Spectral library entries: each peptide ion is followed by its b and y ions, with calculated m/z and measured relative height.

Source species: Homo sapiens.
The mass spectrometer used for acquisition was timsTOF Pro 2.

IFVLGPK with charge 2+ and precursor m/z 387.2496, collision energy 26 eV
244.166 : 35 y2
261.160 : 21 b2
301.187 : 26 y3
414.271 : 48 y4
513.340 : 39 y5
660.408 : 100 y6

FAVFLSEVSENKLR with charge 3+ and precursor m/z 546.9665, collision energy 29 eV
219.113 : 60 b2
318.181 : 21 b3
373.711 : 48 y6++
416.298 : 20 y3
423.246 : 21 y7++
487.767 : 40 y8++
530.341 : 59 y4
531.283 : 48 y9++
587.825 : 95 y10++
659.383 : 8 y5
661.359 : 18 y11++
710.893 : 46 y12++
732.890 : 18 b13++
746.412 : 61 y13++
746.416 : 34 y6
845.484 : 100 y7
974.527 : 29 y8
1061.559 : 44 y9
1174.643 : 32 y10

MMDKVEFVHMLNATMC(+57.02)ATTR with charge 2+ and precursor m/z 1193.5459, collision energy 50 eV
605.279 : 85 b5
734.321 : 72 b6
840.370 : 100 y7
881.390 : 19 b7
980.458 : 98 b8
1138.534 : 42 y10
1248.557 : 58 b10
1406.634 : 43 y12
1505.702 : 19 y13
1652.771 : 45 y14